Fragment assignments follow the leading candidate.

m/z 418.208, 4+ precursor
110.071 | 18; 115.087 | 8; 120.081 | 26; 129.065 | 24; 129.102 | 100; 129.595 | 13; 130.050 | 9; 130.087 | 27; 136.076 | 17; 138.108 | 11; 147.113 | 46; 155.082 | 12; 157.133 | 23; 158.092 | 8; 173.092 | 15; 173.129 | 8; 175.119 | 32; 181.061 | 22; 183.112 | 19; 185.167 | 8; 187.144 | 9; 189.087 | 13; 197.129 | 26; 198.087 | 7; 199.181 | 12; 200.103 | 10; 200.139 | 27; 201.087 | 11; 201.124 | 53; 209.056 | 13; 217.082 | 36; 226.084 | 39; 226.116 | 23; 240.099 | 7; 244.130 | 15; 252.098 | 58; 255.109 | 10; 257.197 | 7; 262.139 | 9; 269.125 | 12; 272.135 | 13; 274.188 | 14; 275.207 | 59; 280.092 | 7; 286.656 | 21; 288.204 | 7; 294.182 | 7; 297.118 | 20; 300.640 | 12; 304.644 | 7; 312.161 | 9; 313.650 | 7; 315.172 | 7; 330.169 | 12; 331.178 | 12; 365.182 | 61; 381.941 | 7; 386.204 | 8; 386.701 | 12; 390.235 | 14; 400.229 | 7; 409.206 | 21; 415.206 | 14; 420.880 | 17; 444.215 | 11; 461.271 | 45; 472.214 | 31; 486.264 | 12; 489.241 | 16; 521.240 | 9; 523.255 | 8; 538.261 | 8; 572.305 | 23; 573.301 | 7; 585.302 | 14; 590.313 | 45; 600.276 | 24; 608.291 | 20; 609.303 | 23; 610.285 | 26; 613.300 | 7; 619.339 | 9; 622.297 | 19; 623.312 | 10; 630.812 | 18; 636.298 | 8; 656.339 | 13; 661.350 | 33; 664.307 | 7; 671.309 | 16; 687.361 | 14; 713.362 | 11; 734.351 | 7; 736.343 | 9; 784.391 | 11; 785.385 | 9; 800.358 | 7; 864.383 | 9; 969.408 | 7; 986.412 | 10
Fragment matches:
y1-H2O: 129.102
y2-NH3²⁺: 129.595
y1-NH3: 130.087
y2²⁺: 138.108
y1: 147.113
a2: 198.087
b2-NH3: 209.056
b2: 226.084
y2-H2O: 257.197
a3: 269.125
y2: 275.207
b3-NH3: 280.092
y5-H2O²⁺: 286.656
b3: 297.118
y6²⁺: 331.178
y7-H2O²⁺: 386.204
y7-NH3²⁺: 386.701
y3: 390.235
y11³⁺: 420.880
y4: 461.271
int. DRAE: 472.214
y5-H2O: 572.305
y10²⁺: 573.301
y5: 590.313
y11-NH3²⁺: 622.297
y11²⁺: 630.812
y6: 661.350
b6-NH3: 664.307
y12²⁺: 687.361
b7-H2O: 734.351
b8-NH3: 864.383
Peptide call: (pyro)-ENAIDRAEQAEADKK
Assignment confidence: doubtful, 35%
Runners-up: (pyro)-ENALDRAEQAEADKK [doubtful, 35%]; other [doubtful, 30%]
The I/L forms fit the peaks equally well.
Measured neutral mass: 1668.803 Da

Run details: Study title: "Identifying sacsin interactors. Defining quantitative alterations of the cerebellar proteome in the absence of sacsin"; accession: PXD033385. Species listed for the study: Homo sapiens and Mus musculus. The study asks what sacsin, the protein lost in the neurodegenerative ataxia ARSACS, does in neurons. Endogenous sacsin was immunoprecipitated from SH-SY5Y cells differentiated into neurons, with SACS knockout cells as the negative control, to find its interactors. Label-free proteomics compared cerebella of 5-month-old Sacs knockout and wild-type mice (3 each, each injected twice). The sample: strain: C57BL/6; material: cerebellum; genotype: wild type; extract: whole tissue lysate (8 M urea); method: Orbitrap Exploris 480. Protease for the digest: trypsin. Fragmentation was carried out by HCD.